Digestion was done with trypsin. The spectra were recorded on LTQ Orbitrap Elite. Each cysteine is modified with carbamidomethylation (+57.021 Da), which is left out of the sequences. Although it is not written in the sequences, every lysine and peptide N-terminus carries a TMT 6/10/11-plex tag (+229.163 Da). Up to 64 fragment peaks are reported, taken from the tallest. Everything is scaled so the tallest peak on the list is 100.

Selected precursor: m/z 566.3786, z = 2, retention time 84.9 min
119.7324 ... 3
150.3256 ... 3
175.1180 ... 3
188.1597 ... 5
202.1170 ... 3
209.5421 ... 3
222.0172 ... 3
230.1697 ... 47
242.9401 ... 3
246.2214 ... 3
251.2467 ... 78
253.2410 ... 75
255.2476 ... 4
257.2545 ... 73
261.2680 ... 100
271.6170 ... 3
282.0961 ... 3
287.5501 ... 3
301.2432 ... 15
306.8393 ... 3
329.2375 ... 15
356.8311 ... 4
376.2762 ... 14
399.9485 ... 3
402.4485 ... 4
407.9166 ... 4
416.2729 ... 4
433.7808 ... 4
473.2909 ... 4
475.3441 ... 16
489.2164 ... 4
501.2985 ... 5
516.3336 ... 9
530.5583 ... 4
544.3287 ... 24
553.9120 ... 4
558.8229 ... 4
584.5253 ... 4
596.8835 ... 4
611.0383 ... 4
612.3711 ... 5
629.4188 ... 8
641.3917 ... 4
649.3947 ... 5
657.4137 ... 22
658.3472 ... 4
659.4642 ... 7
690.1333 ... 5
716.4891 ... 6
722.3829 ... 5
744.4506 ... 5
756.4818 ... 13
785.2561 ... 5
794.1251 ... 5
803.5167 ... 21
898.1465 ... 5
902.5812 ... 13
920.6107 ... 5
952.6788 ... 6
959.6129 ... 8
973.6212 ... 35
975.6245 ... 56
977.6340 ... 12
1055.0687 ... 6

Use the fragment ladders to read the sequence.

Neutral precursor mass: 1130.743 Da, from m/z 566.3786 at charge 2+.

y ladder as read from the C-terminus, with water plus a proton (19.018) as the base:
y1 376.2762: +357.2584 = K(+229.16)
y2 475.3441: +99.0679 = V
y4 659.4642: +184.1201 = a gap that could be A + L/I
y5 716.4891: +57.0249 = G
y6 803.5167: +87.0276 = S
Last y -> MH+ (whole peptide): 328.23 = V with the terminal +229.16

b ions, from the N-terminus, starting at a proton (1.007):
b1 329.2375: +328.2302 = V with the terminal +229.16
b2 416.2729: +87.0354 = S
b3 473.2909: +57.0180 = G
b4 544.3287: +71.0378 = A
b5 657.4137: +113.0850 = L/I
b6 756.4818: +99.0681 = V
Subtract the last b ion from the whole peptide (MH+, less water): 357.26 = K(+229.16)

We match the spectrum to VSGAIVK, calculated mass 1130.743 Da. The steps do not tell L from I, so the letters chosen there are not shown by the ladders.

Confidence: 99%
Matched peaks: intact tag (230.1697) | b4 (544.3287) | b5 (657.4137) | y6 (803.5167) | y2 (475.3441) | b1 (329.2375) | a1 (301.2432) | y1 (376.2762) | b6 (756.4818) | a4 (516.3336) | a5 (629.4188) | y4 (659.4642) | y5 (716.4891) | b3 (473.2909) | b2 (416.2729)